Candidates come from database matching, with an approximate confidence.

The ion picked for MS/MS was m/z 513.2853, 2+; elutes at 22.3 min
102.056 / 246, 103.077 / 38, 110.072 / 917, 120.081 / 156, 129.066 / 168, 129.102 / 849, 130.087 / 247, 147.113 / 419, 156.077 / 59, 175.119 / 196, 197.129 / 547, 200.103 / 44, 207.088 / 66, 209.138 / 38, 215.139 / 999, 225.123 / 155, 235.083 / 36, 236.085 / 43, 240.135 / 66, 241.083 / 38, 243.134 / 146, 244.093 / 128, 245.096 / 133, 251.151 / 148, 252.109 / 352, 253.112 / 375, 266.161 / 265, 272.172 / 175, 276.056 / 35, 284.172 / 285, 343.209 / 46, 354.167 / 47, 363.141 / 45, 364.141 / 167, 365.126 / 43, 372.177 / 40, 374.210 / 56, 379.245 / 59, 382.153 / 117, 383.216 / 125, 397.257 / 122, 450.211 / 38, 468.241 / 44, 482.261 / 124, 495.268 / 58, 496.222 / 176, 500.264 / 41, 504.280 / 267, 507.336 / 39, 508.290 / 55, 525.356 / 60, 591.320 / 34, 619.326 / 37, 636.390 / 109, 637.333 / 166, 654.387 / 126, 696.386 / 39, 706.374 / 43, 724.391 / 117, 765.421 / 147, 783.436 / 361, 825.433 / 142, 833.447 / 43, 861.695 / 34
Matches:
1. EIEEKLHK (prob. 99%)
PTMs: none | Calculated mass: 1024.5553 Da | Mass error: +0.7 ppm | Bonds covered: 6 of 7 | Precursor neutral mass: 1024.556 Da
Ions assigned: 147.113 y1; 284.172 y2; 397.257 y3; 525.356 y4; 654.387 y5; 783.436 y6; 243.134 b2; 372.177 b3; 129.102 y1-H2O; 130.087 y1-NH3; 266.161 y2-H2O; 379.245 y3-H2O; 765.421 y6-H2O; 383.216 y6-H2O++; 225.123 b2-H2O; 354.167 b3-H2O; 724.391 b6-H2O; 102.056 a1; 215.139 a2; 504.280 parent-H2O++; 251.151 int. LH; 508.290 int. EKLH; 110.072 imm(H)

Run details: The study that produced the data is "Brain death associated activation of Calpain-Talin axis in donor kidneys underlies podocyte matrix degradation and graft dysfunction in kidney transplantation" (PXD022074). Sample origin: Homo sapiens. Proteins were digested with trypsin. Source instrument: Q Exactive HF.